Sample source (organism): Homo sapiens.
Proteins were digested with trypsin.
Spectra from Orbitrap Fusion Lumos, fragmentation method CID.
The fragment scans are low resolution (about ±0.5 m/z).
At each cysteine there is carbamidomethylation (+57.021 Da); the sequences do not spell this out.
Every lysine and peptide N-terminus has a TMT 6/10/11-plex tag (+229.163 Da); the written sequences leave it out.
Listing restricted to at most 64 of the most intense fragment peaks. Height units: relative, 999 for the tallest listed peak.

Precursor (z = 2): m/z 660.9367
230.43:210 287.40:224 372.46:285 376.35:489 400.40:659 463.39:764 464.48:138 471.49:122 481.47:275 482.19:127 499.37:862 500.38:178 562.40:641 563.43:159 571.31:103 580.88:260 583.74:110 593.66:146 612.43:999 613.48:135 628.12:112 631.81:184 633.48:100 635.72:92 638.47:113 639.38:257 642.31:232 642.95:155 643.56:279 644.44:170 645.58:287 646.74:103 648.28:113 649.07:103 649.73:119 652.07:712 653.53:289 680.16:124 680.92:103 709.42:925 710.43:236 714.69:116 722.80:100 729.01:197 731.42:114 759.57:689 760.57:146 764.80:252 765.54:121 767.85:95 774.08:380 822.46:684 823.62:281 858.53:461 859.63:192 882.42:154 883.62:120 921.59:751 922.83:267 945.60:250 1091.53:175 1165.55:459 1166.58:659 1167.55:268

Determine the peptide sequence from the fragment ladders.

Charge 2+ and m/z 660.9367 put the neutral mass of the precursor at 1319.859 Da.

Start at 19.018 (water plus a proton) and follow the y series from the C-terminus:
y1 376.35: +357.33 = K(+229.16)
y2 463.39: +87.04 = S
y3 562.40: +99.01 = V
y4 709.42: +147.02 = F
y5 822.46: +113.04 = L/I
y6 921.59: +99.13 = V
The gap from the last y ion to the whole peptide (MH+) is 399.28, which corresponds to a gap that may be A + V, or G + L/I, after taking off the terminal +229.16 (this step gives no order)

The b ladder begins at 1.007 (a proton) and is read from the N-terminus:
b2 400.40: +399.39 = a gap that may be A + V, or G + L/I, after taking off the terminal +229.16 (this step gives no order)
b3 499.37: +98.97 = V
b4 612.43: +113.06 = L/I
b5 759.57: +147.14 = F
b6 858.53: +98.96 = V
b7 945.60: +87.07 = S
Mass difference, last b ion to MH+ minus H2O: 357.26 = K(+229.16)

Putting the steps together: <399.39>VLFVSK. This is not a full sequence. L is written for L/I.

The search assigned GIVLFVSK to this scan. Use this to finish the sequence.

- [TMT6plex]-GI: calculated 399.268, observed 399.39
Its calculated mass is 1319.858 Da, and the precursor gives 1319.859.

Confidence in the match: 99%
Peaks accounted for:
376.35 → y1
400.40 → b2
463.39 → y2
464.48 → y2 13C
499.37 → b3
500.38 → b3 13C
562.40 → y3
563.43 → y3 13C
612.43 → b4
613.48 → b4 13C
652.07 → prec-H2O²⁺
709.42 → y4
710.43 → y4 13C
759.57 → b5
760.57 → b5 13C
822.46 → y5
823.62 → y5 13C
858.53 → b6
859.63 → b6 13C
921.59 → y6
945.60 → b7